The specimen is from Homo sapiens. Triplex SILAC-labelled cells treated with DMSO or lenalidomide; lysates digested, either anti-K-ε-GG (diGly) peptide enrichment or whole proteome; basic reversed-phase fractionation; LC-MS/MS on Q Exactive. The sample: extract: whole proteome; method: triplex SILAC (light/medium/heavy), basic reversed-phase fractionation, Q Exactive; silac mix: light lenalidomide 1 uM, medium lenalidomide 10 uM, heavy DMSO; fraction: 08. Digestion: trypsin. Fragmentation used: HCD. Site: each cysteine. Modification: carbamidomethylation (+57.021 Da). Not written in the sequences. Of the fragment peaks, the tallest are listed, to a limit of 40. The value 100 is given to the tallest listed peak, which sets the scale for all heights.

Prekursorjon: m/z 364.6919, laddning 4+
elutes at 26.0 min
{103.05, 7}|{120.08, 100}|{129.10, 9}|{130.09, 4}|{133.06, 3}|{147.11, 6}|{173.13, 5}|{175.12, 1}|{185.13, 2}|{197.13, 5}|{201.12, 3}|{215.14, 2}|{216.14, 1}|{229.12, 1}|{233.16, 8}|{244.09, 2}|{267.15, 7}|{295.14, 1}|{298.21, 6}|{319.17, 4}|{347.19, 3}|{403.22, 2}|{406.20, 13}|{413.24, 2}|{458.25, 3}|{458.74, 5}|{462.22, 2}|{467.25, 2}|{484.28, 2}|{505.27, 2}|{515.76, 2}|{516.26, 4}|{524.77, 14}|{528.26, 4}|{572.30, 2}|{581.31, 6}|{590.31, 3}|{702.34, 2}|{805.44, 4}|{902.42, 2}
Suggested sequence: FFIDQSKKDAEK - very high
Calculated mass: 1454.7405 Da
Cleavages seen: 8 of 11
Species: Homo sapiens
Residues whose order the peaks leave open: S6-K7, A10-E11
Labelled peaks: [(147.11, "y1+"), (347.19, "y3+"), (462.22, "y4+"), (590.31, "y5+"), (805.44, "y7+"), (403.22, "y7++"), (467.25, "y8++"), (524.77, "y9++"), (581.31, "y10++"), (295.14, "b2+"), (129.10, "y1-H2O+"), (130.09, "y1-NH3+"), (572.30, "y5-H2O+"), (458.25, "y8-H2O++"), (458.74, "y8-NH3++"), (515.76, "y9-H2O++"), (516.26, "y9-NH3++"), (267.15, "a2+"), (201.12, "internal ID-CO"), (216.14, "internal SK"), (229.12, "internal ID"), (244.09, "internal DQ"), (120.08, "F immonium")]